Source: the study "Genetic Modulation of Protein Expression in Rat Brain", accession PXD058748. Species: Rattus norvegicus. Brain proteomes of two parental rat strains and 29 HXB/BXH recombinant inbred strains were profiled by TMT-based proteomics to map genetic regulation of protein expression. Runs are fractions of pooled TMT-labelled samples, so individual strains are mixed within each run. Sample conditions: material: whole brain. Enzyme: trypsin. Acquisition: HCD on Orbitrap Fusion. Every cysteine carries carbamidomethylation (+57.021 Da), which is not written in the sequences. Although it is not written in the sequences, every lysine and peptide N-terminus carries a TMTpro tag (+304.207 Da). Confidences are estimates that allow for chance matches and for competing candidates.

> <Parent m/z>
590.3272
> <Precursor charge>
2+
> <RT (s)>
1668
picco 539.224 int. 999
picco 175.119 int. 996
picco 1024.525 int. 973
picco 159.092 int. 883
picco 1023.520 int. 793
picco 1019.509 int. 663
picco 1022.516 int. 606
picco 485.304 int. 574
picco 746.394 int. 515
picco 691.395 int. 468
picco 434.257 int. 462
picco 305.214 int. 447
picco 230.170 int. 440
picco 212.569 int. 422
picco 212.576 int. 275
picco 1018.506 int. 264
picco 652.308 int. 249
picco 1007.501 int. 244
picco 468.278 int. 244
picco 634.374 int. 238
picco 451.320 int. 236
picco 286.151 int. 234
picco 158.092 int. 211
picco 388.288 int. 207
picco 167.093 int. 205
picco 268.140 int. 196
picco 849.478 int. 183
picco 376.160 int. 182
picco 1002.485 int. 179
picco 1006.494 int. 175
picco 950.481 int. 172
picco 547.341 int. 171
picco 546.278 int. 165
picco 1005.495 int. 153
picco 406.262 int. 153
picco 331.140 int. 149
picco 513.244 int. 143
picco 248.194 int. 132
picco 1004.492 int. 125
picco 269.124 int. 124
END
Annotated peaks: 175.119 -> y(1), 159.092 -> imm(W), 746.394 -> y(6), 691.395 -> b(4), 434.257 -> b(1), 305.214 -> tag ion, 634.374 -> b(3), 286.151 -> y(2)-NH3, 158.092 -> y(1)-NH3, 547.341 -> b(2), 546.278 -> y(4), 406.262 -> a(1), 331.140 -> int SGW
Candidate peptides:
1) ELSGWQR - 98%
Formula: C46[13C]7H83N13[15N]2O15
Calculated mass: 1178.6369 Da
Error: +2.5 ppm
Share of listed intensity explained: 36%
Observed mass: 1178.640 Da
Order not shown by the fragments: W5-Q6